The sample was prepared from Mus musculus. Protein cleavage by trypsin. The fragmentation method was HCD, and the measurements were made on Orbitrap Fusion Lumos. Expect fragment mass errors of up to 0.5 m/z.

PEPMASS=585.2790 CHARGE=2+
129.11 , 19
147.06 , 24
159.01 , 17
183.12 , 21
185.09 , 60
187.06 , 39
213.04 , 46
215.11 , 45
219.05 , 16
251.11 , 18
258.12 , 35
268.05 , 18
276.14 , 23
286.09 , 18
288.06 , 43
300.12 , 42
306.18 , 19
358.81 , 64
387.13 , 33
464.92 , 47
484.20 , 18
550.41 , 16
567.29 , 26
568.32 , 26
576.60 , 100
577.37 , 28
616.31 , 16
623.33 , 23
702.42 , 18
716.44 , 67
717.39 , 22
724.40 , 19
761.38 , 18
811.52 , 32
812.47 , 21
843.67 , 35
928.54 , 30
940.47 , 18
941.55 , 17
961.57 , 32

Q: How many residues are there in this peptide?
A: Peptide length = 12 residues.

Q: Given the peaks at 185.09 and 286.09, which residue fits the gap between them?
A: gap=101.00; residue=threonine (T); residue mass=101.05

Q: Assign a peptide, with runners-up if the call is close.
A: PSTPAMTPSPSP - 0.98

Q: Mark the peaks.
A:
ion	m/z
b2	185.09
a3	258.12
b3-H2O	268.05
b3	286.09
y3	300.12
y4	387.13
y5	484.20
b6-H2O or y6-H2O	567.29
p-H2O^2+	576.60
y7	716.44
y7 iso1	717.39

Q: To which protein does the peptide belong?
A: Copine-6 (Cpne6, Q9Z140), residues 546 to 557.

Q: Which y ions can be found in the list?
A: y3, y4, y5 and y7.